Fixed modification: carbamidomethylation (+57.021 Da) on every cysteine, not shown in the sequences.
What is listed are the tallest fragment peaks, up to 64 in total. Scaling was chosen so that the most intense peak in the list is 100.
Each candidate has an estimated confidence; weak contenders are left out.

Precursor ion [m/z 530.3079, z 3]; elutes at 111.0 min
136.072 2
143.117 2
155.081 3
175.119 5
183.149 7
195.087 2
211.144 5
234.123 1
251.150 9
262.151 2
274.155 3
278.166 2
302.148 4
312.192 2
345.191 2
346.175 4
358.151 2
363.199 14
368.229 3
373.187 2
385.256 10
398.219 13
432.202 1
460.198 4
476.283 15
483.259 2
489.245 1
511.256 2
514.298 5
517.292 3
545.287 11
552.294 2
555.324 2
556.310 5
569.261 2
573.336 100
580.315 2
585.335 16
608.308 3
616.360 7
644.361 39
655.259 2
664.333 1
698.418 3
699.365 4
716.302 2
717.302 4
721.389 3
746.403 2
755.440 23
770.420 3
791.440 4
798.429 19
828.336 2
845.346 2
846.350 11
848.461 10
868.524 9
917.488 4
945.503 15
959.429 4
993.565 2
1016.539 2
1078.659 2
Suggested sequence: LSYFPIIGLAEPIR
Assignment confidence: 99%
Elemental formula: C77H121N17O19; Error: -0.4 ppm; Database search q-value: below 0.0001; From protein: glutathione transferase (g.19745, A0A1B6FP64); Neutral mass: 1587.902 Da; Residues the ladder does not order: L1-F4, P12-I13
Peak assignments:
  175.119 y1
  346.175 b3-H2O
  368.229 y3-NH3
  385.256 y3
  483.259 a4
  511.256 b4
  514.298 y4
  580.315 a5
  585.335 y5
  608.308 b5
  698.418 y6
  721.389 b6
  755.440 y7
  868.524 y8
  1078.659 y10
Looks chimeric with: LHFFVPGFAPLTSR/3 at m/z 530.29, with b2 251.150, y2 262.151, y3 363.199, b3 398.219, y4 476.283, b4 545.287, y5 573.336, y7 791.440, b7 798.429, y8 848.461, b8 945.503, b9 1016.539

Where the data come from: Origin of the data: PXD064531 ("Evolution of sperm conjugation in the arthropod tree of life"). Sample conditions: organism: Cuerna striata; material: spermatostyles (pooled from several males); extract: SDS-PAGE gel slice, in-gel tryptic digest; fraction: gel slice 4. The protein sample was treated with trypsin for digestion. The spectra were recorded on Orbitrap Fusion Lumos.